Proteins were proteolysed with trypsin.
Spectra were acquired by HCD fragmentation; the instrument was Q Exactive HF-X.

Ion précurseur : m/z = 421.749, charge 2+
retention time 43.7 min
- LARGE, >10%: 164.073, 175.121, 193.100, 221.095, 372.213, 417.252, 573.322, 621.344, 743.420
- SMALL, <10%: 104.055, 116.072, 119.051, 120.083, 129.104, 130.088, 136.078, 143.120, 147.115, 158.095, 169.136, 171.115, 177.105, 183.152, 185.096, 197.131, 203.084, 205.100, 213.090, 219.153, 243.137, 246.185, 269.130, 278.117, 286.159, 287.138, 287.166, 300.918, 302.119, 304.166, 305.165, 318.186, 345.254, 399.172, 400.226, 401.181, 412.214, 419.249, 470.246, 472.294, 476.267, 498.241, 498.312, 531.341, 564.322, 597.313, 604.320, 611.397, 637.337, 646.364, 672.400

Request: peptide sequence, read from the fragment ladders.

Given a precursor m/z of 421.749 and a charge of 2+, the neutral mass equals 841.483 Da.

y series read C-terminus first; origin at water plus a proton (19.018):
y1 147.115: +128.097 = K
y2 246.185: +99.070 = V
y3 345.254: +99.069 = V
y4 531.341: +186.087 = W
y5 646.364: +115.023 = D
y6 743.420: +97.056 = P
Taking the last y ion from MH+ leaves 99.07 = V

Here is the b series, read from the N-terminus and starting from a proton (1.007):
b2 197.131: +196.124 = a gap that fits P + V (order open)
b4 498.241: +301.110 = a gap that fits D + W (order open)
b5 597.313: +99.072 = V
Delta (MH+ - H2O - last b): 227.17 = a gap that fits K + V (order open)

The assignment is VPDWVVK, and calculation gives its mass as 841.470 Da.

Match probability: 0.98
Interpreted peaks:
129.104  y1-H2O
130.088  y1-NH3
147.115  y1
169.136  a2
197.131  b2
246.185  y2
345.254  y3
372.213  y6^2+
470.246  a4
498.241  b4
531.341  y4
597.313  b5
646.364  y5
743.420  y6